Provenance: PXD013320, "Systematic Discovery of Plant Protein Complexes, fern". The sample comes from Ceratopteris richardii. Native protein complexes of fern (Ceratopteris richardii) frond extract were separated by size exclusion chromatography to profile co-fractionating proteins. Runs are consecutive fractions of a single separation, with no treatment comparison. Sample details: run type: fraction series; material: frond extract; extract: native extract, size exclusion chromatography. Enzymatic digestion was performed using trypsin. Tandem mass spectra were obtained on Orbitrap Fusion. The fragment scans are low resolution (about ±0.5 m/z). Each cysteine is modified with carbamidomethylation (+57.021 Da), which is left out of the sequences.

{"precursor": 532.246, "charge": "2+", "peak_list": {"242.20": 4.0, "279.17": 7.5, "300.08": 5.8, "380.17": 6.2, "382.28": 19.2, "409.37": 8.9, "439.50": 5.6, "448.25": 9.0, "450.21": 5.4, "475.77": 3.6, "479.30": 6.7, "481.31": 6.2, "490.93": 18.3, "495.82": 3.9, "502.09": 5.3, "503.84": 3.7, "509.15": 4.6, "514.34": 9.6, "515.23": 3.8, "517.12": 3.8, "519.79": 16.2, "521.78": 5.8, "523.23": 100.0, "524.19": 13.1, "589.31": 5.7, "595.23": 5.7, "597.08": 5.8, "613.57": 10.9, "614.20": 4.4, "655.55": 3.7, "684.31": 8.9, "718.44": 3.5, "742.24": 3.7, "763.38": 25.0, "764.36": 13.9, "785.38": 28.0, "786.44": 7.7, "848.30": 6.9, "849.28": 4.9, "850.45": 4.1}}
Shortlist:
1. YDTFQSFR: 0.95
Modified residues: none
Formula: C49H66N12O15
Monoisotopic mass: 1062.4771 Da
Intensity explained: 42%
Cleavages seen: 4 of 7
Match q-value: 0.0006
Source protein: FAD-binding PCMH-type domain-containing protein (KP509_10G012700, A0A8T2TW97)
Protein positions: 411-418
Species: Ceratopteris richardii
Measured neutral mass: 1062.477 Da
Annotation:
  279.17 b2
  380.17 b3
  409.37 y3
  509.15 b4-18
  523.23 prec-18^2
  684.31 y5
  742.24 b6
  785.38 y6
  786.44 y6 iso1